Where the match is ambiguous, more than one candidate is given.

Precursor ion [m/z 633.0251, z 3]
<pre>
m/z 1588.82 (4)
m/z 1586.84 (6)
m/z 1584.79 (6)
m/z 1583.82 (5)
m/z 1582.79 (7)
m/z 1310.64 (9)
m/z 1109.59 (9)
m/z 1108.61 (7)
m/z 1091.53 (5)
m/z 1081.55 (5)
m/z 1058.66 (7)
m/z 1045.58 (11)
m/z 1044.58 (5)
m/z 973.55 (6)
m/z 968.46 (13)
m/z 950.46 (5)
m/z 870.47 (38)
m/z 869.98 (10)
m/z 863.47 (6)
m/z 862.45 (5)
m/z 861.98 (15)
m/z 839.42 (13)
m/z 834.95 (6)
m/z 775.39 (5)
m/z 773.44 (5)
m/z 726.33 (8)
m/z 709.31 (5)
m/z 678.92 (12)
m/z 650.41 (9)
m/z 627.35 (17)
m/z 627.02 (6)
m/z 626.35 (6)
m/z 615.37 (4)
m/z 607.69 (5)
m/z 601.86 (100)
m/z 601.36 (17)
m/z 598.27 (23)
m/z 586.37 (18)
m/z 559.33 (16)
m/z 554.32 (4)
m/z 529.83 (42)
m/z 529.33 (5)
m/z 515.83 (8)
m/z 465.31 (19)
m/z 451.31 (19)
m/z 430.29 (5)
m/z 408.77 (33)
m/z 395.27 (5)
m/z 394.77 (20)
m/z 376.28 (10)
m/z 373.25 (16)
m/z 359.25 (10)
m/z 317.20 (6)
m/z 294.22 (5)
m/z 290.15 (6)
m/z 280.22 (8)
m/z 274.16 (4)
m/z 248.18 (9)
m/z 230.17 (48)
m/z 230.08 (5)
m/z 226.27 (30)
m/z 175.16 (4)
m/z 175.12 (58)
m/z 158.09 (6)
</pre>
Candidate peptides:
* (tmt)-K(tmt)GTAIELQGHNDR (confidence 99%)
Modified residues: a TMT 6/10/11-plex tag on the N-terminus and a TMT 6/10/11-plex tag on K1
Calculated mass: 1896.0583 Da
Precursor error: -2.5 ppm
Matched intensity: 48%
Bond coverage: 10 of 12
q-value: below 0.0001
Observed mass: 1896.053 Da
Stretches of unproven order: G2-T3, H10-N11
Peaks accounted for: 158.09: y1-17 | 175.12: y1 | 230.08: int. ND | 230.17: cleaved tag | 290.15: y2 | 294.22: b1^2 | 373.25: b3^2 | 408.77: b4^2 | 465.31: b5^2 | 529.83: b6^2 | 586.37: b7^2 | 598.27: y5 | 627.02: prec-18^3 | 627.35: prec-17^3 | 650.41: b8^2 | 678.92: b9^2 | 709.31: y6-17 | 726.33: y6 | 839.42: y7 | 861.98: b12^2 | 950.46: y8-18 | 968.46: y8 | 1058.66: b6 | 1081.55: y9 | 1310.64: y12

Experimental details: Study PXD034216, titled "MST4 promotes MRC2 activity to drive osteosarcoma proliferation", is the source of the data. Organism of origin: Homo sapiens. Conditions of this sample: strain: SaOS-2; material: osteosarcoma cells; tmt mix: MST4 overexpression and empty vector control, three replicates each. Digestion: trypsin. MS/MS on Orbitrap Fusion, fragmentation by HCD.